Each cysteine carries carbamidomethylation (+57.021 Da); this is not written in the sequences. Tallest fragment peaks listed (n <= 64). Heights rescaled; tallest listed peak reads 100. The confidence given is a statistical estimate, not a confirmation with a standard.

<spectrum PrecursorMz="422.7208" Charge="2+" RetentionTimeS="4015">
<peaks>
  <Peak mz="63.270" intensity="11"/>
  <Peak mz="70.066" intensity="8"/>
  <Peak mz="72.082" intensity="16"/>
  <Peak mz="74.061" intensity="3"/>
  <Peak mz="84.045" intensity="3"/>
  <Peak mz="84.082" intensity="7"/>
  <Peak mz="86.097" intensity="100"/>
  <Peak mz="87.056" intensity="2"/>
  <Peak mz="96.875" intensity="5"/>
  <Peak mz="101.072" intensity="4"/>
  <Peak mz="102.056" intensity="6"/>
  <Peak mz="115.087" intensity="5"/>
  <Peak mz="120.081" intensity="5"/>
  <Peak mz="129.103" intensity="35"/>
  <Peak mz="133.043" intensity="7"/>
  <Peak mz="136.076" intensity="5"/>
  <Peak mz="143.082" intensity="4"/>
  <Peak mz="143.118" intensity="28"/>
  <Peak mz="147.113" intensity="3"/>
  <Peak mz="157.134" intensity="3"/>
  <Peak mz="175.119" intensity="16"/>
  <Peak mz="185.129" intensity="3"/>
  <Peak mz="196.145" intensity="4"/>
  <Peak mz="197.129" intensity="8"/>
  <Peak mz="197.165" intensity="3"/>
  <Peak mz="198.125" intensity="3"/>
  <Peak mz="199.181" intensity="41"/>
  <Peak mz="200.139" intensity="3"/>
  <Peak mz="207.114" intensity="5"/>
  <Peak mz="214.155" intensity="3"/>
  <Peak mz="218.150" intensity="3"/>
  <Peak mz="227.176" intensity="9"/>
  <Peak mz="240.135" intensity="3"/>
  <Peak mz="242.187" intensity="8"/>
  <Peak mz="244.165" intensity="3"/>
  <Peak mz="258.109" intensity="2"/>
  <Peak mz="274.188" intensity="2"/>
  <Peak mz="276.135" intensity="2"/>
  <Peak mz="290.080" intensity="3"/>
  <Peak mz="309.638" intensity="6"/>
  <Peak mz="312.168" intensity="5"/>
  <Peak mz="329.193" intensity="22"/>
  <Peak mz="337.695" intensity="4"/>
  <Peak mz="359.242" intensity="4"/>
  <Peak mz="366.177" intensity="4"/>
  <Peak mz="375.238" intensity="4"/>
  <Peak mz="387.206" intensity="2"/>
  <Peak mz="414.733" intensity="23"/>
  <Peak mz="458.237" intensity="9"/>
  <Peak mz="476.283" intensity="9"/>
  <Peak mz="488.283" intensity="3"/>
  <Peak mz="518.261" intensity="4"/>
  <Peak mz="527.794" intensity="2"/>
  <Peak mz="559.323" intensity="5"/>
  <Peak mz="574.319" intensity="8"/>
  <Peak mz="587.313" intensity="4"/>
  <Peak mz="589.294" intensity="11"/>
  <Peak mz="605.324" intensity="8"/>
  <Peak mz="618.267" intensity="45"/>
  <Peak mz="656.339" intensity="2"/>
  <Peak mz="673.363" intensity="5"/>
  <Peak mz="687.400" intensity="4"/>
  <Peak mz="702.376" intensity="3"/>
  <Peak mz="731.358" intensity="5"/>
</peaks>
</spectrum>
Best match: LLCEPGR - high, 98%
Modifications: only the fixed ones
Chemical formula: C35H61N11O11S
Calculated monoisotopic mass: 843.4273 Da
Precursor mass error: -0.3 ppm
Intensity explained: 50%
Cleavages seen: 5 of 6
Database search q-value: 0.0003
Stretches of unproven order: P5-G6
Annotation:
- immonium P, 70.066
- immonium E-H2O, 84.045
- immonium L/I, 86.097
- immonium E, 102.056
- immonium C(cam), 133.043
- y1, 175.119
- a2, 199.181
- b2, 227.176
- internal CE, 290.080
- y5++, 309.638
- y3-NH3, 312.168
- y3, 329.193
- y6++, 366.177
- b3, 387.206
- y4, 458.237
- y5, 618.267
- y6, 731.358

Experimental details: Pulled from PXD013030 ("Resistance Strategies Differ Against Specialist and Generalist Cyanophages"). The peptides come from proteins digested with trypsin. How were the spectra acquired? On Q Exactive, using HCD.